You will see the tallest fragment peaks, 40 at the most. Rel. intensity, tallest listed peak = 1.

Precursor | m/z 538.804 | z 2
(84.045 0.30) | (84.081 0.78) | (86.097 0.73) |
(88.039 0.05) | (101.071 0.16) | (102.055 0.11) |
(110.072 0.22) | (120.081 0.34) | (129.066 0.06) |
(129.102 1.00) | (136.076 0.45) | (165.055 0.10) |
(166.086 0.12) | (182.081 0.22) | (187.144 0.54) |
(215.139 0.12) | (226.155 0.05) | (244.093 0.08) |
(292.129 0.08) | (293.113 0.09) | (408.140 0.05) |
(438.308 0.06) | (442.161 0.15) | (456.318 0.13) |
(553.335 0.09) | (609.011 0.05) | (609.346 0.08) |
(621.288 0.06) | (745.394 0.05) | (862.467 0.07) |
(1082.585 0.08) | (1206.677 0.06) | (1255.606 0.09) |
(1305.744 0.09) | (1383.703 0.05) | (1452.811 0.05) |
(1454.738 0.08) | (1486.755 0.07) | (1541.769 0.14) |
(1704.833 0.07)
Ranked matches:
#1 TIKLPVDQY - fairly high, 90%
Modifications: none; Formula: C50H81N11O15; Theoretical neutral mass: 1075.5914 Da; Matched intensity: 54%; Protein match: Triple QxxK/R motif-containing protein (TRIQK, Q629K1); Residues: 8-16; Residues the ladder does not order: T1-I2, K3-L4, P5-Q8
Ion assignments:
182.081,y1
621.288,y5
862.467,y7
215.139,b2
456.318,b4
292.129,y2-H2O
293.113,y2-NH3
408.140,y3-NH3
438.308,b4-H2O
187.144,a2
84.045,Imm-Q-NH3
84.081,Imm-K-NH3
86.097,Imm-L/I
88.039,Imm-D
101.071,Imm-Q
136.076,Imm-Y

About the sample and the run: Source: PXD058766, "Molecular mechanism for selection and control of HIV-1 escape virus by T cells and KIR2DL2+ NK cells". The study covers Homo sapiens and Human immunodeficiency virus 1. Sample details: strain: CD4.221-C*12:02; material: B lymphoblastoid cells; treatment: HIV-1 NL4-3 PolV472A infection; genotype: virus Pol V472A mutant; time: 3 days post infection; extract: HLA class I peptides (W6/32 immunoprecipitation); fraction: even fraction pool. Digestion protocol: none (no protease). The experiment used Q Exactive HF as its mass spectrometer.